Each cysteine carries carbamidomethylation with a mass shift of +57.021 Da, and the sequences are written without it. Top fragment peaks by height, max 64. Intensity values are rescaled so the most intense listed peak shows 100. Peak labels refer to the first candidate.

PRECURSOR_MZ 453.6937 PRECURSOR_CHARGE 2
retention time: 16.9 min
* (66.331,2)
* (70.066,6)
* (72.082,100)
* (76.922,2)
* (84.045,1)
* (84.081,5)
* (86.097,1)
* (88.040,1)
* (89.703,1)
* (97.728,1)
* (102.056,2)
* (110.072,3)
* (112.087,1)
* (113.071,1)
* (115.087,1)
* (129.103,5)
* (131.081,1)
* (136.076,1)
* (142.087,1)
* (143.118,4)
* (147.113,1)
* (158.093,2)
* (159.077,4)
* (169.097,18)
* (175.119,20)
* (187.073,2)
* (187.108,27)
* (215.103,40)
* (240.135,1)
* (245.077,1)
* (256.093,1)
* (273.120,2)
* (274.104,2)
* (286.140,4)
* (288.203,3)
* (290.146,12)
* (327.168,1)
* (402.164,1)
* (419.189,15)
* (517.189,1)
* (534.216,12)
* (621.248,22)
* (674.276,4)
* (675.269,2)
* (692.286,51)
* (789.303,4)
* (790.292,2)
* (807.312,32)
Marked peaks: y1 = 175.119, y2 = 290.146, y3 = 419.189, y4 = 534.216, y5 = 621.248, y6 = 692.286, y7 = 807.312, b2 = 215.103, b3 = 286.140, y1-NH3 = 158.093, y2-NH3 = 273.120, y3-NH3 = 402.164, y4-NH3 = 517.189, y6-H2O = 674.276, y7-H2O = 789.303, y7-NH3 = 790.292, a2 = 187.108, int(AS-CO) = 131.081, int(AS) = 159.077, int(DA) = 187.073, int(DE) = 245.077, int(DAS-H2O) = 256.093, int(DAS) = 274.104, immonium V = 72.082, immonium E-H2O = 84.045, immonium D = 88.040, immonium E = 102.056, immonium R-NH3 = 112.087
First choice: VDASDEDR 0.99
PTMs: none; Chemical formula: C34H55N11O18; Calculated mass: 905.3727 Da; Cleavages seen: 7 of 7; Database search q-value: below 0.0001; Observed mass: 905.373 Da; Order not fixed by the main ion series: none

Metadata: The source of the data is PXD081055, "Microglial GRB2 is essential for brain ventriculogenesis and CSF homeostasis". The sample analysed here came from Mus musculus. Conditions of this sample: material: whole brain; genotype: wild type (Grb2 fl/fl control). Cleaved with trypsin. Instrument used: Q Exactive Plus. Fragmentation used: HCD.